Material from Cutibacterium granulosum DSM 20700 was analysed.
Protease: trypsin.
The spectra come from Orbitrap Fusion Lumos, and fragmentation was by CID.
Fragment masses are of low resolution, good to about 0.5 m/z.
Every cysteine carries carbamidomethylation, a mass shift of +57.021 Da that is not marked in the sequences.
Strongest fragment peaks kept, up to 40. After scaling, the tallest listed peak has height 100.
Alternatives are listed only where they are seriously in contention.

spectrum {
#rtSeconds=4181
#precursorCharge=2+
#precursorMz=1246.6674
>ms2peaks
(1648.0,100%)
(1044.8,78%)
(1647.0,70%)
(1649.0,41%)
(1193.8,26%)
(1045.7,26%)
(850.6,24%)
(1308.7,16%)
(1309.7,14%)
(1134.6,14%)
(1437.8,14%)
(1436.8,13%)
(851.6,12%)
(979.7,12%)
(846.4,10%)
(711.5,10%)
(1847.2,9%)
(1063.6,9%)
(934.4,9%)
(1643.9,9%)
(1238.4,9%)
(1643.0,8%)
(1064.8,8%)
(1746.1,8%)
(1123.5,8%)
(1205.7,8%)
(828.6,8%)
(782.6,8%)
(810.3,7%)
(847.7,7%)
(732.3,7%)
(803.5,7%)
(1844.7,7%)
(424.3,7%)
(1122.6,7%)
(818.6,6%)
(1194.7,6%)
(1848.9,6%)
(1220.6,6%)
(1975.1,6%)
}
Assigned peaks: 850.6 y7; 979.7 y8; 1193.8 y10; 1308.7 y11; 1436.8 y12; 1647.0 y14; 1746.1 y15; 1847.2 y16; 1044.8 y19++; 1122.6 y21++; 846.4 b9; 1643.0 b16; 1975.1 b19; 828.6 b9-H2O; 818.6 a9; 851.6 y7 M+1; 1194.7 y10 M+1; 1309.7 y11 M+1; 1437.8 y12 M+1; 1643.9 b16 M+1
Rank 1: FTGVPGSTVPIKDTIEGFQMIVR (99%)
Modifications: none
Formula: C113H182N28O33S
Share of listed intensity explained: 54%
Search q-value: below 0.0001
Species: Cutibacterium granulosum
Order not shown by the fragments: F1-T2, G3-V4, P5-S7, P10-I11, T14-I15, G17-Q19, M20-R23